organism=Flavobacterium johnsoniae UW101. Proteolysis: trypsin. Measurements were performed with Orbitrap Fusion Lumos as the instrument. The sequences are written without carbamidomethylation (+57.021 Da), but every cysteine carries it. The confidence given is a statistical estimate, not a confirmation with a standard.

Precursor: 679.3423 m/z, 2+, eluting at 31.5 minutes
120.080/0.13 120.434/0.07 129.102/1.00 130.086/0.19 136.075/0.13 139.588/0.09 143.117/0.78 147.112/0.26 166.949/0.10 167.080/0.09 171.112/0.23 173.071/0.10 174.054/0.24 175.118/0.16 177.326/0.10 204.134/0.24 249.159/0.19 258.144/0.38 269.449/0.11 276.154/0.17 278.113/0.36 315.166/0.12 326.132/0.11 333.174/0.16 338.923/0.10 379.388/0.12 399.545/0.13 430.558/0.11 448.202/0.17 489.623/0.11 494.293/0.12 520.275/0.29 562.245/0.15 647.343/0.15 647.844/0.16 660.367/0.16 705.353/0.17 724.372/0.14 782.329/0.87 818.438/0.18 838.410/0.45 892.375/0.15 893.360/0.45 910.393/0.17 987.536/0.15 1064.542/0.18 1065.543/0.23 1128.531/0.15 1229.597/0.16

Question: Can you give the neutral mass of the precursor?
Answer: Mass (neutral) 1356.670 Da, computed as (m/z − 1.00728) × 2.

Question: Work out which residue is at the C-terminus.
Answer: K = lysine.

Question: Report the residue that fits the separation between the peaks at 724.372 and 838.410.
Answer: The gap is 114.038, which matches asparagine (N), residue mass 114.043.

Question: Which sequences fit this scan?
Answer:
- KTYM(ox)LANPFEK, 0.99

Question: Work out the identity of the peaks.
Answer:
  129.10 y1-H2O
  838.41 b7
  258.14 y2-H2O
  520.28 y4
  147.11 y1
  1065.54 y9-CH4SO 13C
  130.09 y1-NH3
  1064.54 y9-CH4SO
  818.44 y7
  276.15 y2
  705.35 y6
  647.84 precursor-CH4SO^2+ 13C
  660.37 b6-CH4SO
  1128.53 y9
  647.34 precursor-CH4SO^2+
  724.37 b6
  136.08 Imm-Y
  120.08 Imm-F

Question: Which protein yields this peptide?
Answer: Phospholipid/glycerol acyltransferase (Fjoh_0833, A5FLQ1), residues 264 to 274.

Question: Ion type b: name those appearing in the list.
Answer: b6 and b7.

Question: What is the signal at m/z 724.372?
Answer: m/z 724.372: b6, the first 6 residues (KTYMLA), charge 1+.

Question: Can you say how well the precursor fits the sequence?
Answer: The theoretical m/z is 679.3447, which gives an error of -3.5 ppm.